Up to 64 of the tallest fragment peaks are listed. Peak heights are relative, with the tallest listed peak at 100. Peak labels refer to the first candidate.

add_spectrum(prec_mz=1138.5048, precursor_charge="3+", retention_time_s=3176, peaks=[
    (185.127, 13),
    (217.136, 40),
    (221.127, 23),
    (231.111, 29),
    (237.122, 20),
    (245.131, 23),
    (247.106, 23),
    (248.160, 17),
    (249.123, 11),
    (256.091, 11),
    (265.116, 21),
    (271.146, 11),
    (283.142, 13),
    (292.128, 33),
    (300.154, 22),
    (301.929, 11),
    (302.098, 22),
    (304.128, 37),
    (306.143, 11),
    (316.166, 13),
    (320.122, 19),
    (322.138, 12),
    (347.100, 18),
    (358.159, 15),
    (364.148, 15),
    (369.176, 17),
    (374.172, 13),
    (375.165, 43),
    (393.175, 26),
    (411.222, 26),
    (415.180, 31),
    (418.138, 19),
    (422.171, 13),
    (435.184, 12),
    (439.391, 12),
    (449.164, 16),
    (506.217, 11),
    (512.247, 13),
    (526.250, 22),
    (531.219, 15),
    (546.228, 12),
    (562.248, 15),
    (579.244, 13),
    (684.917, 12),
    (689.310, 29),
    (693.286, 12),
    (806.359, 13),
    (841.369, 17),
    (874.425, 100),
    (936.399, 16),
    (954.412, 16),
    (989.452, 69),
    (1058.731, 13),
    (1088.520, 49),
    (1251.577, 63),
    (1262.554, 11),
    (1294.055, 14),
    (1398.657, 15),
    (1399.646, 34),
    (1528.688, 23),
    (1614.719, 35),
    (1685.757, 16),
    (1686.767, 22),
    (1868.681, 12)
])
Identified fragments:
248.160: y2
411.222: y3
526.250: y4
689.310: y5
874.425: y7
989.452: y8
1088.520: y9
1251.577: y10
1398.657: y11
1614.719: y13
1685.757: y14
292.128: b3
393.175: b4
954.412: b9
375.165: b4-H2O
936.399: b9-H2O
185.127: int(IA)
217.136: int(IM-CO)
221.127: int(TF-CO)
231.111: int(TF-H2O)
237.122: int(YT-CO)
245.131: int(IM)
247.106: int(YT-H2O)
249.123: int(TF)
265.116: int(YT)
300.154: int(ALD)
302.098: int(GDE)
304.128: int(GYT-H2O)
306.143: int(TFG)
316.166: int(MIA)
320.122: int(FGD)
322.138: int(GYT)
347.100: int(DC[+57.0215]A)
358.159: int(DEI)
364.148: int(SEF)
374.172: int(EIM)
415.180: int(GDEI)
418.138: int(DC[+57.0215]AA)
435.184: int(ASEF)
449.164: int(FGDE)
1686.767: y14 13C
Plausible peptides:
1. AGYTFGDEIMIALDC[+57.0215]AASEFYVDGKYDYTK (prob. 90%)
Modified residues: carbamidomethylation on C15; Formula: C154H221N33O51S2; Precursor mass error: -6.7 ppm; Intensity explained: 77%; Bonds covered: 14 of 29; Taxon: Flavobacterium johnsoniae; Neutral mass: 3412.493 Da; Order not shown by the fragments: A1-Y3, F5-I9, M10-A16, S18-E19, G24-K25, T29-K30

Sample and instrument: Taxon: Flavobacterium johnsoniae UW101. Sample conditions: strain: UW101; material: soluble fraction; extract: SDS-PAGE gel bands, trypsin digest. Enzyme used for proteolysis: trypsin. The data come from Orbitrap Fusion Lumos.